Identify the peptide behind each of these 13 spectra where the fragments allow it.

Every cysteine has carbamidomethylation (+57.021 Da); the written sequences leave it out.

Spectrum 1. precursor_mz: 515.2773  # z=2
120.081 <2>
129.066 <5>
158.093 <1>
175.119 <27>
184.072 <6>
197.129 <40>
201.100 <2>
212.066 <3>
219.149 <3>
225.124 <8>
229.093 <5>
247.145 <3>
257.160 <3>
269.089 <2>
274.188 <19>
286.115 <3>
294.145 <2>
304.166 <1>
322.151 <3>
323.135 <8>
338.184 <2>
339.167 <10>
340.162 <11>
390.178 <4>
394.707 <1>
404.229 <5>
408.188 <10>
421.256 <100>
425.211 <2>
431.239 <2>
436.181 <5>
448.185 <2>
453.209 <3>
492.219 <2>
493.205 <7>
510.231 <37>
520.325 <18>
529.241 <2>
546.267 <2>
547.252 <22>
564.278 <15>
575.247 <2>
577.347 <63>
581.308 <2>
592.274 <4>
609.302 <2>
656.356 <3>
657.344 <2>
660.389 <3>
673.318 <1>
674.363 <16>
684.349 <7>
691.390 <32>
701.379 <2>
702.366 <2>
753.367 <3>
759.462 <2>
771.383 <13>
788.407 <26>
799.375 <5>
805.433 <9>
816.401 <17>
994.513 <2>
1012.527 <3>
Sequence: [Gln->pyro-Glu]-QINNGVFVR
Confidence: near certain, 99%
Precursor error: -0.3 ppm | Cleavages seen: 7 of 8
Annotation:
120.081 <2> = immonium F
129.066 <5> = none
158.093 <1> = y1-NH3
175.119 <27> = y1
184.072 <6> = none
197.129 <40> = a2
201.100 <2> = int(NN-CO)
212.066 <3> = none
219.149 <3> = int(VF-CO)
225.124 <8> = b2
229.093 <5> = int(NN)
247.145 <3> = int(VF)
257.160 <3> = y2-NH3
269.089 <2> = none
274.188 <19> = y2
286.115 <3> = int(NNG)
294.145 <2> = none
304.166 <1> = int(GVF)
322.151 <3> = none
323.135 <8> = none
338.184 <2> = none
339.167 <10> = b3
340.162 <11> = none
390.178 <4> = none
394.707 <1> = y7-NH3²⁺
404.229 <5> = y3-NH3
408.188 <10> = none
421.256 <100> = y3
425.211 <2> = none
431.239 <2> = none
436.181 <5> = b4-NH3
448.185 <2> = none
453.209 <3> = b4
492.219 <2> = b5-H2O
493.205 <7> = b5-NH3
510.231 <37> = b5
520.325 <18> = y4
529.241 <2> = none
546.267 <2> = none
547.252 <22> = none
564.278 <15> = none
575.247 <2> = none
577.347 <63> = y5
581.308 <2> = a6
592.274 <4> = b6-NH3
609.302 <2> = b6
656.356 <3> = none
657.344 <2> = none
660.389 <3> = none
673.318 <1> = none
674.363 <16> = y6-NH3
684.349 <7> = none
691.390 <32> = y6
701.379 <2> = none
702.366 <2> = none
753.367 <3> = none
759.462 <2> = none
771.383 <13> = none
788.407 <26> = y7-NH3
799.375 <5> = none
805.433 <9> = y7
816.401 <17> = none
994.513 <2> = none
1012.527 <3> = none

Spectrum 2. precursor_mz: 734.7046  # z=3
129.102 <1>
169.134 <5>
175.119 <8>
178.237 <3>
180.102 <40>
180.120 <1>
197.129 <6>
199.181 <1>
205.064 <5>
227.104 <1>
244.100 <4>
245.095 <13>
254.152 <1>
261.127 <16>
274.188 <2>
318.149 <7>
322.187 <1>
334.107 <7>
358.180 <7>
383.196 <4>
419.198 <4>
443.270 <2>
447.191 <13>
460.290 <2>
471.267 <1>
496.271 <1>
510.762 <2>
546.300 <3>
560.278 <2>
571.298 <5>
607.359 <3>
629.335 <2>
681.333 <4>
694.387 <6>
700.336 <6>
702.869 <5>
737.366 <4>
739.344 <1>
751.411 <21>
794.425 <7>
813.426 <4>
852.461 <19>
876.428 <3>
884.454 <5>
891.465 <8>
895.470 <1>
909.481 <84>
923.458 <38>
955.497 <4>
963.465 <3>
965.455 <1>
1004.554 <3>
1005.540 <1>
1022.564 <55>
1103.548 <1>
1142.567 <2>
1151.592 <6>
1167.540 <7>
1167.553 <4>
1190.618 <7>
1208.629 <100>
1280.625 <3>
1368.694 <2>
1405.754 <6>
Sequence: KTQMTFPEVGQAALENGPQR
Confidence: very likely, 90%
Precursor error: +0.9 ppm | Cleavages seen: 10 of 19 | Organism: Trichoplusia ni
Annotation:
129.102 <1> = none
169.134 <5> = none
175.119 <8> = y1
178.237 <3> = none
180.102 <40> = none
180.120 <1> = none
197.129 <6> = none
199.181 <1> = none
205.064 <5> = none
227.104 <1> = none
244.100 <4> = none
245.095 <13> = none
254.152 <1> = none
261.127 <16> = none
274.188 <2> = none
318.149 <7> = none
322.187 <1> = none
334.107 <7> = none
358.180 <7> = none
383.196 <4> = y3-NH3
419.198 <4> = none
443.270 <2> = none
447.191 <13> = none
460.290 <2> = none
471.267 <1> = none
496.271 <1> = none
510.762 <2> = none
546.300 <3> = none
560.278 <2> = b10²⁺
571.298 <5> = y5
607.359 <3> = none
629.335 <2> = none
681.333 <4> = none
694.387 <6> = none
700.336 <6> = y6
702.869 <5> = none
737.366 <4> = b6
739.344 <1> = none
751.411 <21> = none
794.425 <7> = none
813.426 <4> = y7
852.461 <19> = none
876.428 <3> = none
884.454 <5> = y8
891.465 <8> = none
895.470 <1> = none
909.481 <84> = none
923.458 <38> = none
955.497 <4> = y9
963.465 <3> = b8
965.455 <1> = none
1004.554 <3> = none
1005.540 <1> = none
1022.564 <55> = none
1103.548 <1> = none
1142.567 <2> = none
1151.592 <6> = none
1167.540 <7> = none
1167.553 <4> = none
1190.618 <7> = none
1208.629 <100> = none
1280.625 <3> = none
1368.694 <2> = y13
1405.754 <6> = none

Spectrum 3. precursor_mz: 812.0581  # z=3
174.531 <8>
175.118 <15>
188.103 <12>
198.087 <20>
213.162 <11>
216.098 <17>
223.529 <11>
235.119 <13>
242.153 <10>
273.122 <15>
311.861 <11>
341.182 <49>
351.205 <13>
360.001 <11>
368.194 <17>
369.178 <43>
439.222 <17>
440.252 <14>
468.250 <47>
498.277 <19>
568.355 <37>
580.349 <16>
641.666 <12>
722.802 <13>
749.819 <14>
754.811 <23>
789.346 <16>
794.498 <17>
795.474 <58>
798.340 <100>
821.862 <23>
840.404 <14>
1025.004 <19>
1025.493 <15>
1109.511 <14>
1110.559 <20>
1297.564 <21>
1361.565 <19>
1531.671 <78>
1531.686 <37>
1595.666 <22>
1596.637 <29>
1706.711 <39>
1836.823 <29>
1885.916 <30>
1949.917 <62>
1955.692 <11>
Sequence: QSGIVLLQPHGMEGM[Oxidation]GPEHSSAR
Confidence: toss-up, 60%
Alternatives: QSGIVLLQPHGM[Oxidation]EGMGPEHSSAR (long shot, 25%)
Organism: Trichoplusia ni
Annotation under the best match:
174.531 <8> = none
175.118 <15> = y1
188.103 <12> = a2
198.087 <20> = b2-H2O
213.162 <11> = int(IV)
216.098 <17> = b2
223.529 <11> = none
235.119 <13> = int(PH)
242.153 <10> = int(LQ)
273.122 <15> = b3
311.861 <11> = none
341.182 <49> = none
351.205 <13> = none
360.001 <11> = none
368.194 <17> = b4-H2O
369.178 <43> = b4-NH3
439.222 <17> = none
440.252 <14> = none
468.250 <47> = b5-NH3
498.277 <19> = none
568.355 <37> = none
580.349 <16> = b6-H2O
641.666 <12> = none
722.802 <13> = none
749.819 <14> = y14²⁺
754.811 <23> = none
789.346 <16> = y15-H2O²⁺
794.498 <17> = none
795.474 <58> = none
798.340 <100> = y15²⁺
821.862 <23> = none
840.404 <14> = y8
1025.004 <19> = y19²⁺
1025.493 <15> = none
1109.511 <14> = y11-CH4SO
1110.559 <20> = none
1297.564 <21> = y13-CH4SO
1361.565 <19> = y13
1531.671 <78> = none
1531.686 <37> = y15-CH4SO
1595.666 <22> = y15
1596.637 <29> = none
1706.711 <39> = y16-NH3
1836.823 <29> = y17
1885.916 <30> = y18-CH4SO
1949.917 <62> = y18
1955.692 <11> = none

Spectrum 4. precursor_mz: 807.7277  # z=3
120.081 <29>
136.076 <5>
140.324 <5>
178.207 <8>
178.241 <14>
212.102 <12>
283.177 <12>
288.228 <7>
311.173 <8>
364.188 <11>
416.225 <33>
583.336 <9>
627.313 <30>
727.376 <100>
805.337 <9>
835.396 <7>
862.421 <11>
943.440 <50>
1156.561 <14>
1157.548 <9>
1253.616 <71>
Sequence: TGSASFANSVVFPGGVSEPVDGSPR
Confidence: toss-up, 60%
Alternatives: something unlisted (toss-up, 40%)
Annotation:
120.081 <29> = immonium F
136.076 <5> = none
140.324 <5> = none
178.207 <8> = none
178.241 <14> = none
212.102 <12> = int(PGG)
283.177 <12> = none
288.228 <7> = none
311.173 <8> = int(PGGV)
364.188 <11> = y7²⁺
416.225 <33> = y4
583.336 <9> = none
627.313 <30> = y13²⁺
727.376 <100> = y7
805.337 <9> = b9-H2O
835.396 <7> = none
862.421 <11> = none
943.440 <50> = y9
1156.561 <14> = y12
1157.548 <9> = none
1253.616 <71> = y13

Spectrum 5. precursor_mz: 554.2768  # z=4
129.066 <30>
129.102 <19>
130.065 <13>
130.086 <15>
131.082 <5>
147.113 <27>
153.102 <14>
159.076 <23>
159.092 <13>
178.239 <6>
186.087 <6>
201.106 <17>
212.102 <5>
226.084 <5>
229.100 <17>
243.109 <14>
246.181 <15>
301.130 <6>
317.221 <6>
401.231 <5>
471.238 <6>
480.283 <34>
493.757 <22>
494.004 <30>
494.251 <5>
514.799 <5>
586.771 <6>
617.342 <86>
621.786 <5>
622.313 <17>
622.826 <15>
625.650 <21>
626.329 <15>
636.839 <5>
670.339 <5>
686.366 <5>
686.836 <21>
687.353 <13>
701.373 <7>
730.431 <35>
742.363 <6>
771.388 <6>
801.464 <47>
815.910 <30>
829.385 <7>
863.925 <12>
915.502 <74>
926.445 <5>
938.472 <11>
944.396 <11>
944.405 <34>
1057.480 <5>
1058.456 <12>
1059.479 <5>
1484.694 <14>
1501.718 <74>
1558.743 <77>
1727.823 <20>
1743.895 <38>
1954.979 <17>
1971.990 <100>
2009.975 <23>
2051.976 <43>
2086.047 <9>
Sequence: GANPMLKDDEDLNAIHYAVK
Confidence: near certain, 99%
Precursor error: -0.3 ppm | Cleavages seen: 15 of 19 | Organism: Trichoplusia ni
Annotation:
129.066 <30> = b2
129.102 <19> = y1-H2O
130.065 <13> = none
130.086 <15> = y1-NH3
131.082 <5> = none
147.113 <27> = y1
153.102 <14> = none
159.076 <23> = none
159.092 <13> = none
178.239 <6> = none
186.087 <6> = int(AN)
201.106 <17> = int(PM-CO)
212.102 <5> = int(NP)
226.084 <5> = b3-NH3
229.100 <17> = int(PM)
243.109 <14> = b3
246.181 <15> = y2
301.130 <6> = int(HY)
317.221 <6> = y3
401.231 <5> = y7²⁺
471.238 <6> = int(HYAV)
480.283 <34> = y4
493.757 <22> = none
494.004 <30> = none
494.251 <5> = none
514.799 <5> = y9²⁺
586.771 <6> = none
617.342 <86> = y5
621.786 <5> = none
622.313 <17> = none
622.826 <15> = none
625.650 <21> = y16³⁺
626.329 <15> = none
636.839 <5> = y11²⁺
670.339 <5> = none
686.366 <5> = none
686.836 <21> = none
687.353 <13> = none
701.373 <7> = none
730.431 <35> = y6
742.363 <6> = none
771.388 <6> = none
801.464 <47> = y7
815.910 <30> = y14²⁺
829.385 <7> = none
863.925 <12> = none
915.502 <74> = y8
926.445 <5> = none
938.472 <11> = none
944.396 <11> = none
944.405 <34> = none
1057.480 <5> = none
1058.456 <12> = none
1059.479 <5> = none
1484.694 <14> = none
1501.718 <74> = none
1558.743 <77> = none
1727.823 <20> = none
1743.895 <38> = y15
1954.979 <17> = y17-NH3
1971.990 <100> = y17
2009.975 <23> = none
2051.976 <43> = none
2086.047 <9> = y18

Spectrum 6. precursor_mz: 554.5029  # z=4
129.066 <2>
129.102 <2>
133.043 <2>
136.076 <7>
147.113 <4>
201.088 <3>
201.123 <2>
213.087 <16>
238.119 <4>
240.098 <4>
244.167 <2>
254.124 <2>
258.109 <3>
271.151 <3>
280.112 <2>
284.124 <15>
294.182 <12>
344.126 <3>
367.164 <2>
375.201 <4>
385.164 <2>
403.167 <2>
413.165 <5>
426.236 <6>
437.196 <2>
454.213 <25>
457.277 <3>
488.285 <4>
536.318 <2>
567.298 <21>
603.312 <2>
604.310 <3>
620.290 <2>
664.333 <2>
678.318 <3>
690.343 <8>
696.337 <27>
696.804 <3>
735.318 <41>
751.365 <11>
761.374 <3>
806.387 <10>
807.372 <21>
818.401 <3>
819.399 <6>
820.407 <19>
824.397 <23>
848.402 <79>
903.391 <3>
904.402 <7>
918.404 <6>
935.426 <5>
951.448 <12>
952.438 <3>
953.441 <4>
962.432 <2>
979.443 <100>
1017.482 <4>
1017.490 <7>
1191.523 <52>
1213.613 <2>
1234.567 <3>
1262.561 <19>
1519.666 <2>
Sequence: NRPHDDIMPDAEQEICFK
Confidence: near certain, 98%
Precursor error: -0.4 ppm | Cleavages seen: 13 of 17 | Organism: Trichoplusia ni
Annotation:
129.066 <2> = none
129.102 <2> = y1-H2O
133.043 <2> = immonium C(cam)
136.076 <7> = none
147.113 <4> = y1
201.088 <3> = int(AE)
201.123 <2> = none
213.087 <16> = int(PD)
238.119 <4> = none
240.098 <4> = int(EQ-H2O)
244.167 <2> = none
254.124 <2> = b2-NH3
258.109 <3> = int(EQ)
271.151 <3> = b2
280.112 <2> = none
284.124 <15> = int(PDA)
294.182 <12> = y2
344.126 <3> = int(MPD)
367.164 <2> = none
375.201 <4> = none
385.164 <2> = none
403.167 <2> = int(EIC)
413.165 <5> = int(PDAE)
426.236 <6> = none
437.196 <2> = none
454.213 <25> = y3
457.277 <3> = none
488.285 <4> = none
536.318 <2> = none
567.298 <21> = y4
603.312 <2> = none
604.310 <3> = none
620.290 <2> = b5
664.333 <2> = none
678.318 <3> = none
690.343 <8> = none
696.337 <27> = y5
696.804 <3> = none
735.318 <41> = b6
751.365 <11> = none
761.374 <3> = none
806.387 <10> = y6-H2O
807.372 <21> = y6-NH3
818.401 <3> = none
819.399 <6> = none
820.407 <19> = a7
824.397 <23> = y6
848.402 <79> = b7
903.391 <3> = none
904.402 <7> = none
918.404 <6> = none
935.426 <5> = y7-H2O
951.448 <12> = a8
952.438 <3> = none
953.441 <4> = y7
962.432 <2> = none
979.443 <100> = b8
1017.482 <4> = none
1017.490 <7> = none
1191.523 <52> = b10
1213.613 <2> = none
1234.567 <3> = a11
1262.561 <19> = b11
1519.666 <2> = b13

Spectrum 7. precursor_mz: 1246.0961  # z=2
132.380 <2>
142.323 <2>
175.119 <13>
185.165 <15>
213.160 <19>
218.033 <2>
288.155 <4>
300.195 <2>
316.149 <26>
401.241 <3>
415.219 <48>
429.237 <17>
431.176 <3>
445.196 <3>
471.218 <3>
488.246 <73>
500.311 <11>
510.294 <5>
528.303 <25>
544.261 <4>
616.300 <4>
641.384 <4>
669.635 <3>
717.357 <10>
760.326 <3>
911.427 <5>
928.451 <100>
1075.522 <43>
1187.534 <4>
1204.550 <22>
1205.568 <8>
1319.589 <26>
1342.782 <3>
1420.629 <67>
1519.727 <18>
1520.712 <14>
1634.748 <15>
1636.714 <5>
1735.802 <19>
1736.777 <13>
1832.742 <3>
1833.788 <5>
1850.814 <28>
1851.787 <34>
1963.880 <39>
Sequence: VISDIIDTDVTDEFPNTQPTDR
Confidence: near certain, 99%
Precursor error: +0.6 ppm | Cleavages seen: 17 of 21 | Organism: Trichoplusia ni
Annotation:
132.380 <2> = none
142.323 <2> = none
175.119 <13> = y1
185.165 <15> = a2
213.160 <19> = b2
218.033 <2> = none
288.155 <4> = none
300.195 <2> = b3
316.149 <26> = int(ISD)
401.241 <3> = none
415.219 <48> = b4
429.237 <17> = int(ISDI)
431.176 <3> = int(DTDV)
445.196 <3> = int(IDTD)
471.218 <3> = y4-NH3
488.246 <73> = y4
500.311 <11> = a5
510.294 <5> = b5-H2O
528.303 <25> = b5
544.261 <4> = none
616.300 <4> = y5
641.384 <4> = b6
669.635 <3> = none
717.357 <10> = y6
760.326 <3> = none
911.427 <5> = y8-NH3
928.451 <100> = y8
1075.522 <43> = y9
1187.534 <4> = y10-NH3
1204.550 <22> = y10
1205.568 <8> = none
1319.589 <26> = y11
1342.782 <3> = none
1420.629 <67> = y12
1519.727 <18> = y13
1520.712 <14> = none
1634.748 <15> = y14
1636.714 <5> = none
1735.802 <19> = y15
1736.777 <13> = none
1832.742 <3> = none
1833.788 <5> = y16-NH3
1850.814 <28> = y16
1851.787 <34> = none
1963.880 <39> = y17

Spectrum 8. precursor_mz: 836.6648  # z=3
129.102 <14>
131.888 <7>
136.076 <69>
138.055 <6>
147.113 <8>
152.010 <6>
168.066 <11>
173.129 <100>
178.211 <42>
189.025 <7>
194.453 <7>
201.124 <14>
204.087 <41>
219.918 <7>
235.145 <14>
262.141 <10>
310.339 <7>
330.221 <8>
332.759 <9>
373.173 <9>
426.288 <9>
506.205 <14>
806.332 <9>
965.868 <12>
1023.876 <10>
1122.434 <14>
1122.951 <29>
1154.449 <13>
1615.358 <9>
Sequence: SLYVDM[Oxidation]RDDEDTMDNWDEDK
Confidence: toss-up, 45%
Alternatives: SLYVDMRDDEDTM[Oxidation]DNWDEDK (toss-up, 40%)
Organism: Trichoplusia ni
Annotation under the best match:
129.102 <14> = y1-H2O
131.888 <7> = none
136.076 <69> = immonium Y
138.055 <6> = none
147.113 <8> = y1
152.010 <6> = none
168.066 <11> = none
173.129 <100> = a2
178.211 <42> = none
189.025 <7> = none
194.453 <7> = none
201.124 <14> = b2
204.087 <41> = none
219.918 <7> = none
235.145 <14> = none
262.141 <10> = y2
310.339 <7> = none
330.221 <8> = none
332.759 <9> = none
373.173 <9> = y3-H2O
426.288 <9> = none
506.205 <14> = y4
806.332 <9> = y6
965.868 <12> = y15²⁺
1023.876 <10> = none
1122.434 <14> = none
1122.951 <29> = none
1154.449 <13> = y18²⁺
1615.358 <9> = none

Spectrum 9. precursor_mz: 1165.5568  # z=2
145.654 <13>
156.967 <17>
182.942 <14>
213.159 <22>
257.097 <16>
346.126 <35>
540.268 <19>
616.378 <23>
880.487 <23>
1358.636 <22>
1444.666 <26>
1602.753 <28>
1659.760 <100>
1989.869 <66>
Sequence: VLTEDLGGTSSCTEYTNEIIK
Confidence: very likely, 90%
Precursor error: -0.2 ppm | Cleavages seen: 6 of 20 | Organism: Trichoplusia ni
Annotation:
145.654 <13> = none
156.967 <17> = none
182.942 <14> = none
213.159 <22> = b2
257.097 <16> = none
346.126 <35> = int(TED)
540.268 <19> = b5-H2O
616.378 <23> = y5
880.487 <23> = y7
1358.636 <22> = none
1444.666 <26> = y12
1602.753 <28> = y14
1659.760 <100> = y15
1989.869 <66> = none

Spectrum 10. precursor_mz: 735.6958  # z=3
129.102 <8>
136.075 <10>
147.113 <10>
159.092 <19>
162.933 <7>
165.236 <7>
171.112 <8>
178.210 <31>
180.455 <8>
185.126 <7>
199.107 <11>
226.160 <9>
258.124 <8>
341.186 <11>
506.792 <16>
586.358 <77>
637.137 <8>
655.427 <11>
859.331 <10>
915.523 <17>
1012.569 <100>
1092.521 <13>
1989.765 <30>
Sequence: WAEDYALQDTPTEVPTAAVK
Confidence: very likely, 90%
Precursor error: +0.8 ppm | Cleavages seen: 5 of 19 | Organism: Trichoplusia ni
Annotation:
129.102 <8> = y1-H2O
136.075 <10> = immonium Y
147.113 <10> = y1
159.092 <19> = immonium W
162.933 <7> = none
165.236 <7> = none
171.112 <8> = int(AV)
178.210 <31> = none
180.455 <8> = none
185.126 <7> = none
199.107 <11> = int(TP)
226.160 <9> = none
258.124 <8> = b2
341.186 <11> = int(PTAA)
506.792 <16> = y10²⁺
586.358 <77> = y6
637.137 <8> = none
655.427 <11> = none
859.331 <10> = none
915.523 <17> = y9
1012.569 <100> = y10
1092.521 <13> = none
1989.765 <30> = none

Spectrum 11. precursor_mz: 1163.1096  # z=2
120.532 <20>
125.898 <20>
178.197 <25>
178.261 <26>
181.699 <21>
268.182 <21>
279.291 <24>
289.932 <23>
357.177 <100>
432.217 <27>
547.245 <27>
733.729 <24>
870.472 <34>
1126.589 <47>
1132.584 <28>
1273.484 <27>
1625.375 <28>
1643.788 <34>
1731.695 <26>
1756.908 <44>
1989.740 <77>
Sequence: DQLLVLGDTMLANAPLLDGAER
Confidence: very likely, 90%
Precursor error: +0.0 ppm | Cleavages seen: 7 of 21 | Organism: Trichoplusia ni
Annotation:
120.532 <20> = none
125.898 <20> = none
178.197 <25> = none
178.261 <26> = none
181.699 <21> = none
268.182 <21> = none
279.291 <24> = none
289.932 <23> = none
357.177 <100> = b3
432.217 <27> = y4
547.245 <27> = y5
733.729 <24> = none
870.472 <34> = y8
1126.589 <47> = y11
1132.584 <28> = none
1273.484 <27> = none
1625.375 <28> = none
1643.788 <34> = y16
1731.695 <26> = none
1756.908 <44> = y17
1989.740 <77> = none

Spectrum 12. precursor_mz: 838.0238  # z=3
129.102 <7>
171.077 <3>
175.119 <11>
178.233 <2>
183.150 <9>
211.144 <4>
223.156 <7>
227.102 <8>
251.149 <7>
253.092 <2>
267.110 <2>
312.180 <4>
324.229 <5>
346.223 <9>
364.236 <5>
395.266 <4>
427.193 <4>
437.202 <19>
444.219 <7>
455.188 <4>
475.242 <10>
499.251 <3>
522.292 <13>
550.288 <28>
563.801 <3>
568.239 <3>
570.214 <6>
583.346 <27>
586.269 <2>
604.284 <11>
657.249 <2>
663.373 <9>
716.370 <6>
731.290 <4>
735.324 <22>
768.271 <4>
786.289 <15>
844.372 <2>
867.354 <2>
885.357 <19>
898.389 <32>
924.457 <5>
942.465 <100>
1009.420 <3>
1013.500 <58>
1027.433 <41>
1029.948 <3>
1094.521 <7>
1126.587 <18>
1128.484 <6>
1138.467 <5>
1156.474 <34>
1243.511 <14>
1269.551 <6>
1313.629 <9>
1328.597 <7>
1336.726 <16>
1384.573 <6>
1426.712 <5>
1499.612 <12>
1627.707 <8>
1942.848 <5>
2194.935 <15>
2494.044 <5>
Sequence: STEHDSEVKDDLEEYMEYHR
Confidence: near certain, 99%
Precursor error: -0.0 ppm | Cleavages seen: 17 of 19 | Organism: Trichoplusia ni
Annotation:
129.102 <7> = none
171.077 <3> = b2-H2O
175.119 <11> = y1
178.233 <2> = none
183.150 <9> = none
211.144 <4> = none
223.156 <7> = none
227.102 <8> = none
251.149 <7> = none
253.092 <2> = int(HD)
267.110 <2> = int(EH)
312.180 <4> = y2
324.229 <5> = none
346.223 <9> = none
364.236 <5> = none
395.266 <4> = none
427.193 <4> = a4
437.202 <19> = none
444.219 <7> = none
455.188 <4> = b4
475.242 <10> = y3
499.251 <3> = none
522.292 <13> = none
550.288 <28> = none
563.801 <3> = none
568.239 <3> = none
570.214 <6> = b5
583.346 <27> = none
586.269 <2> = y4-H2O
604.284 <11> = y4
657.249 <2> = b6
663.373 <9> = none
716.370 <6> = none
731.290 <4> = none
735.324 <22> = y5
768.271 <4> = none
786.289 <15> = b7
844.372 <2> = none
867.354 <2> = b8-H2O
885.357 <19> = b8
898.389 <32> = y6
924.457 <5> = none
942.465 <100> = none
1009.420 <3> = y7-H2O
1013.500 <58> = none
1027.433 <41> = y7
1029.948 <3> = none
1094.521 <7> = none
1126.587 <18> = none
1128.484 <6> = b10
1138.467 <5> = y8-H2O
1156.474 <34> = y8
1243.511 <14> = b11
1269.551 <6> = y9
1313.629 <9> = none
1328.597 <7> = none
1336.726 <16> = none
1384.573 <6> = y10
1426.712 <5> = none
1499.612 <12> = y11
1627.707 <8> = y12
1942.848 <5> = y15
2194.935 <15> = y17
2494.044 <5> = none

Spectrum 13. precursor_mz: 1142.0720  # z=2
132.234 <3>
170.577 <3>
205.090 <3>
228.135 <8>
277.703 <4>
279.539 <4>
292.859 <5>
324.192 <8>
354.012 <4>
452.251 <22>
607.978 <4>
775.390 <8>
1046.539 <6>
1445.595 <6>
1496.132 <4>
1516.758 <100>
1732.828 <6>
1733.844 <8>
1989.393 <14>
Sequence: [Gln->pyro-Glu]-QIVQVSEPSGTQTGLWTAQNR
Confidence: very likely, 90%
Precursor error: +0.1 ppm | Cleavages seen: 6 of 20 | Organism: Trichoplusia ni
Annotation:
132.234 <3> = none
170.577 <3> = none
205.090 <3> = none
228.135 <8> = int(VQ)
277.703 <4> = none
279.539 <4> = none
292.859 <5> = none
324.192 <8> = b3
354.012 <4> = none
452.251 <22> = b4
607.978 <4> = none
775.390 <8> = y6
1046.539 <6> = y9
1445.595 <6> = none
1496.132 <4> = none
1516.758 <100> = y14
1732.828 <6> = y16
1733.844 <8> = y16 iso1
1989.393 <14> = none

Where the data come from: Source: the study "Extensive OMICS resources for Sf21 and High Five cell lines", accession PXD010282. Species in the dataset: Spodoptera frugiperda and Trichoplusia ni. Digestion protease: trypsin. Where isotope peaks gave a fragment's charge, it was converted to its singly charged m/z.